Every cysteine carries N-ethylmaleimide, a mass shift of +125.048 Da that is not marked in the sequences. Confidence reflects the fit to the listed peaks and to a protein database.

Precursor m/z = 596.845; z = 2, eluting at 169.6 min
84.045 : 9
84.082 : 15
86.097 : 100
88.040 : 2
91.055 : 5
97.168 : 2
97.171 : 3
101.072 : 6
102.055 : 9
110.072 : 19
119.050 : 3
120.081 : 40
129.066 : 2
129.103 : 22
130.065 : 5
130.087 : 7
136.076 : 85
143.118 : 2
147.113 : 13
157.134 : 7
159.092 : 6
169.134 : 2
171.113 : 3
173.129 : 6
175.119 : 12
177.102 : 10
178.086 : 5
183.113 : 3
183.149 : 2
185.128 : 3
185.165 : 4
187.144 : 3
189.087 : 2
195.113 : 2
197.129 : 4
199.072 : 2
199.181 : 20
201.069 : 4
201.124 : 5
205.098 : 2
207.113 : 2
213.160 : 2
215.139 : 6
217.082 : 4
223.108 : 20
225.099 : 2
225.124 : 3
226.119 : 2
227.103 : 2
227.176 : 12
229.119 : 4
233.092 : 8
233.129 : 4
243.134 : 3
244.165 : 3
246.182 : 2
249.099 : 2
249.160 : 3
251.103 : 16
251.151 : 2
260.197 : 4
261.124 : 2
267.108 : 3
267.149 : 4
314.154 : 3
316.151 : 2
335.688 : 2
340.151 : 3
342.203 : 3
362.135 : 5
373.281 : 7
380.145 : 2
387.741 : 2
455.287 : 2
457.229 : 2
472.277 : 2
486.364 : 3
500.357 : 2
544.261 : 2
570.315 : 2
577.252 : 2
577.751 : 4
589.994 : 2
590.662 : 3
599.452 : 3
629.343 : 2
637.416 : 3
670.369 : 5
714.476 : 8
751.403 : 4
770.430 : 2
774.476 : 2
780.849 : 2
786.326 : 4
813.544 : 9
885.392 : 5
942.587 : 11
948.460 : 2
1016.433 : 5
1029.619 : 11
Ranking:
  YSEVDIILLK (99%)
Molecular formula: C56H93N11O17 | Matched intensity: 61% | Cleavages seen: 9 of 9 | Taxon: Drosophila melanogaster | Observed mass: 1191.675 Da
Annotated peaks:
m/z 84.045: Imm-E-H2O
m/z 84.082: Imm-K-NH3
m/z 86.097: Imm-L/I
m/z 88.040: Imm-D
m/z 102.055: Imm-E
m/z 129.103: y1-H2O
m/z 130.087: y1-NH3
m/z 136.076: Imm-Y
m/z 147.113: y1
m/z 189.087: int. SE-CO
m/z 199.072: int. SE-H2O
m/z 199.181: int. II-CO
m/z 201.124: int. EV-CO
m/z 217.082: int. SE
m/z 223.108: a2
m/z 227.176: int. II
m/z 229.119: int. EV
m/z 233.092: b2-H2O
m/z 251.103: b2
m/z 260.197: y2
m/z 316.151: int. SEV
m/z 342.203: int. DII
m/z 362.135: b3-H2O
m/z 373.281: y3
m/z 380.145: b3
m/z 455.287: int. DIIL
m/z 457.229: int. EVDI
m/z 486.364: y4
m/z 599.452: y5
m/z 714.476: y6
m/z 813.544: y7
m/z 942.587: y8
m/z 1029.619: y9

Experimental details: The sample was taken from Drosophila melanogaster. Recorded for this sample: strain: S2R+; material: cells; genotype: control knockdown (lacZ dsRNA). The protease here was trypsin. Note that the data were acquired on Q Exactive Plus with HCD fragmentation.